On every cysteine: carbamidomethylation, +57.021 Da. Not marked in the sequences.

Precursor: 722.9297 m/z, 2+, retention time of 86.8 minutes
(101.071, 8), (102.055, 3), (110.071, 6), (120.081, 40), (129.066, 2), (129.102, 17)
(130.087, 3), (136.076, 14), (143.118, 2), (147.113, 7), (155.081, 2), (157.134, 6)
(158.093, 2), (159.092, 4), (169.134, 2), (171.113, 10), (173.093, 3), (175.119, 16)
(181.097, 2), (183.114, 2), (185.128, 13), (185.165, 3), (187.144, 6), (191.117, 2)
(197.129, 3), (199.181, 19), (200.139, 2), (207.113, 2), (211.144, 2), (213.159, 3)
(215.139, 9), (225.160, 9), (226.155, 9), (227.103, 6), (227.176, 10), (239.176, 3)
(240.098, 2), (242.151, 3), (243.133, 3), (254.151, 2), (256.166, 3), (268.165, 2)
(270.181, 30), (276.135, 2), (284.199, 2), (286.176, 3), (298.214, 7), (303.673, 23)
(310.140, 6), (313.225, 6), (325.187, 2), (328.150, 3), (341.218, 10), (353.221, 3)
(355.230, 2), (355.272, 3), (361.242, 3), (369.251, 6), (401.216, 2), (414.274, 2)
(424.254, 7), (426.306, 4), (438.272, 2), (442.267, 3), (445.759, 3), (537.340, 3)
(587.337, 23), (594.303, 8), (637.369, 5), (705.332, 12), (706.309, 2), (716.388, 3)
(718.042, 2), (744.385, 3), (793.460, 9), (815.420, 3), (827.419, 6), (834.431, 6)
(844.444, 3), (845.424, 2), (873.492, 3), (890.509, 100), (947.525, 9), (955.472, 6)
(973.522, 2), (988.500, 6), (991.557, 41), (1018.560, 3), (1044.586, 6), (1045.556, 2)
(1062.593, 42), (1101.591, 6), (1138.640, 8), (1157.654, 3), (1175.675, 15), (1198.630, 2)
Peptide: LGVLATPGVSYLVR (prob. 0.99)
Modified residues: none
Chemical formula: C67H113N17O18
Calculated monoisotopic mass: 1443.8449 Da
Precursor error: -0.1 ppm
Bonds covered: 8 of 13
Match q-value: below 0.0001
Protein: Phosphoglucosamine mutase (glmM, Q8DTC6)
Location: 75-88
Order taken from the database: L1-G2, G8-V9, S10-V13
Labelled peaks: [(175.119, "y1"), (637.369, "y5"), (793.460, "y7"), (890.509, "y8"), (445.759, "y8²⁺"), (991.557, "y9"), (1062.593, "y10"), (1175.675, "y11"), (171.113, "b2"), (270.181, "b3"), (158.093, "y1-NH3"), (1044.586, "y10-H2O"), (537.340, "b6-H2O"), (143.118, "a2"), (155.081, "int PG"), (157.134, "int LA-CO"), (173.093, "int AT"), (185.128, "int LA"), (185.165, "int VL-CO"), (213.159, "int VL"), (254.151, "int PGV"), (268.165, "int LAT-H2O"), (284.199, "int VLA"), (286.176, "int LAT"), (341.218, "int GVLA"), (136.076, "immonium Y")]
Probable second peptide in the scan: LIALAYNSEAFQQEPETLK/3 at m/z 722.38, with y1 147.113, b2 227.176, b3 298.214, y3 361.242, y5 587.337, y7 844.444

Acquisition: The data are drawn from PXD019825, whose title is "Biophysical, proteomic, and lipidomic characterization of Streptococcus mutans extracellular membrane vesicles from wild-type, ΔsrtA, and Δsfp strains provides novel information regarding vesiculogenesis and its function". Sample: Streptococcus mutans serotype C. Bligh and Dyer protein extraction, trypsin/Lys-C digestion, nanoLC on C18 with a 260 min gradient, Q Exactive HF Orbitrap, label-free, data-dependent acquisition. The sample: material: cytoplasmic membrane; medium: Terleckyj defined medium; genotype: wild type. Enzyme used for proteolysis: trypsin. The instrument used was Q Exactive HF.